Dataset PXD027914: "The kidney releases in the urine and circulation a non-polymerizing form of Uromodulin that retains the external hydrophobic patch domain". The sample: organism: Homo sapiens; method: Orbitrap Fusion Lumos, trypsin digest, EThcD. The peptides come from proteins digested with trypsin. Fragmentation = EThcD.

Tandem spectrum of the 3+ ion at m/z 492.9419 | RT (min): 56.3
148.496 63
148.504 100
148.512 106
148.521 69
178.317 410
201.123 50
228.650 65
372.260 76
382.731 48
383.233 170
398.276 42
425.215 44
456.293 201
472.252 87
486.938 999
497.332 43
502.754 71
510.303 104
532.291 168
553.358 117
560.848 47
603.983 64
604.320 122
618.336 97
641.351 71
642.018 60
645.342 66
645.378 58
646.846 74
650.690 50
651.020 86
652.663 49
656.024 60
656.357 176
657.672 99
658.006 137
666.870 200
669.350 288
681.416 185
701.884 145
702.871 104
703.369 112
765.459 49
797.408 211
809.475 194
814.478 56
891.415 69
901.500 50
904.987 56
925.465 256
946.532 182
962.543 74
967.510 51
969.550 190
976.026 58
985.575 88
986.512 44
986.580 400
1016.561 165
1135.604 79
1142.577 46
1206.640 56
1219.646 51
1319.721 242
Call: QLLC(+57.02)HQAGLPALR, 0.50; else QLLC(+57.02)HQAGLPAIR, 0.50
Matched peaks (best match): 228.650 (y4^2); 372.260 (c3); 456.293 (y4); 486.938 (precursor-18^3); 502.754 (b9-17^2); 532.291 (c4); 553.358 (z5); 618.336 (y11^2); 666.870 (z12^2); 669.350 (c5); 681.416 (z7); 797.408 (c6); 809.475 (z8); 891.415 (b8-17); 925.465 (c8); 946.532 (z9); 962.543 (y9); 1135.604 (c10); 1206.640 (c11); 1219.646 (z11); 1319.721 (c12)